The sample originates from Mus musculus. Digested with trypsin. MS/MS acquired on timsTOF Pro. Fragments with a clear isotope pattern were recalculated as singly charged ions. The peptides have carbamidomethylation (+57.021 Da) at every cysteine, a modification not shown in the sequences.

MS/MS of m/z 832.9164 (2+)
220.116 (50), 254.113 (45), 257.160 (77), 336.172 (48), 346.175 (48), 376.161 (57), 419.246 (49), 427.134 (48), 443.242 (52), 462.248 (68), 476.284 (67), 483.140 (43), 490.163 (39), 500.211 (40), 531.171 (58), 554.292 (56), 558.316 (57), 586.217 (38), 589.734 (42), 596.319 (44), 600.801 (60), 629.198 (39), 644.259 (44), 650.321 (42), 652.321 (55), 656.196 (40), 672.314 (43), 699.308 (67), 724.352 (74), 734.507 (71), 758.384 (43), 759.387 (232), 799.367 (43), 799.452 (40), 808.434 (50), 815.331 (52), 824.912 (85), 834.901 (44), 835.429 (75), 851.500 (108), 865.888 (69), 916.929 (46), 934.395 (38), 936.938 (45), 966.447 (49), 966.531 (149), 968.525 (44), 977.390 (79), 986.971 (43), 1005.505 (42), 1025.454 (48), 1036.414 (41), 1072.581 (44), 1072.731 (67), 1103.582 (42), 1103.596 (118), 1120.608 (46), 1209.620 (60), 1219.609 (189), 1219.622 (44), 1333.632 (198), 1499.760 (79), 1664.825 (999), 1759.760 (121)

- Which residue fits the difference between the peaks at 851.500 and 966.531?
  Observed difference: 115.031. Matching residue: aspartate (D). Residue mass: 115.027.

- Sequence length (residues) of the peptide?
  It has 14 residues.

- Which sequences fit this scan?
  FAIDDHDYLVSLTR (99%)

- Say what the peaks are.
  476.284 y4 | 558.316 y5-NH3 | 600.801 y10-H2O^2 | 699.308 b6 | 759.387 y13^2 | 851.500 y7 | 966.531 y8 | 977.390 b8 | 1103.582 y9 | 1333.632 y11 | 1499.760 y13-H2O | 1664.825 precursor

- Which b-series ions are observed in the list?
  b6 and b8.

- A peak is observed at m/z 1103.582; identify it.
  At m/z 1103.582 the ion is y9, which denotes the last 9 residues (HDYLVSLTR), charge 1+.